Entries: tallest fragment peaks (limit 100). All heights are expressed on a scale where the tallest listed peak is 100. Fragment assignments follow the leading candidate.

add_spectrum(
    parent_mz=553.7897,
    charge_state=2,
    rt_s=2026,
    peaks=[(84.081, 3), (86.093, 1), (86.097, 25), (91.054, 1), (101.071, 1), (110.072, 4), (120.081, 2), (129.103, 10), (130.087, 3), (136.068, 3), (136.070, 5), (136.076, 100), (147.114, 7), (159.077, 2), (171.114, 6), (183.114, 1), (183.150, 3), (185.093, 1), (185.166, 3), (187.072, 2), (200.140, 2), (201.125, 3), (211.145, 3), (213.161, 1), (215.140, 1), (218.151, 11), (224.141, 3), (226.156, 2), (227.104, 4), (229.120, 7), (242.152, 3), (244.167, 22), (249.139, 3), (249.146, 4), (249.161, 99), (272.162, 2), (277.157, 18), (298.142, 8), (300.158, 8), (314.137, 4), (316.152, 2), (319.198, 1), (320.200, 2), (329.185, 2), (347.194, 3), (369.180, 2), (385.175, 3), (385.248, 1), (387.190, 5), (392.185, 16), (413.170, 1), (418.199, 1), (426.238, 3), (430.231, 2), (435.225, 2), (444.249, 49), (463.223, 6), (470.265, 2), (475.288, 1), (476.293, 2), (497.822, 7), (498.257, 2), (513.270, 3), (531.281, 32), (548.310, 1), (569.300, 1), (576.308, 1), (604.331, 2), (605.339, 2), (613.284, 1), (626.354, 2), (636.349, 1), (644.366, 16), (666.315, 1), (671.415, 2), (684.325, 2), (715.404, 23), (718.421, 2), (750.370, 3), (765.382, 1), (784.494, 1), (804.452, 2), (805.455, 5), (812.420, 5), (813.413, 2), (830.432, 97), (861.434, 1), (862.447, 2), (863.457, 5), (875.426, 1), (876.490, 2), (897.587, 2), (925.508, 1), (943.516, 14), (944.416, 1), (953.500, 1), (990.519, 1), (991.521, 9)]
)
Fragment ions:
147.11: y1
218.15: y2
347.19: y3
444.25: y4
531.28: y5
644.37: y6
715.40: y7
830.43: y8
943.52: y9
277.16: b2
392.19: b3
463.22: b4
576.31: b5
129.10: y1-H2O
130.09: y1-NH3
200.14: y2-H2O
201.13: y2-NH3
329.19: y3-H2O
426.24: y4-H2O
513.27: y5-H2O
626.35: y6-H2O
812.42: y8-H2O
925.51: y9-H2O
249.16: a2
435.23: a4
548.31: a5
159.08: internal-DA-CO
185.09: internal-SP
187.07: internal-DA
227.10: internal-PE
229.12: internal-LD
272.16: internal-ALS
298.14: internal-PEA
300.16: internal-LDA
314.14: internal-SPE
385.18: internal-SPEA
387.19: internal-DALS
84.08: imm(K-NH3)
86.10: imm(L/I)
136.08: imm(Y)
Interpretation: YLDALSPEAK
How sure: very strong
Alternative assignments: -
Calculated monoisotopic mass: 1105.5655 Da
Precursor error: -0.6 ppm
Intensity explained: 80%
Cleavages seen: 9 of 9
Precursor neutral mass: 1105.565 Da
Residues the ladder does not order: none

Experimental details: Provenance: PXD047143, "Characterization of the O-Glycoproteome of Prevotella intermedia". The sample material stems from Prevotella intermedia ATCC 25611 = DSM 20706. Recorded for this sample: strain: ATCC 25611. The peptides come from proteins digested with trypsin. The peptides were measured on Orbitrap Fusion Lumos.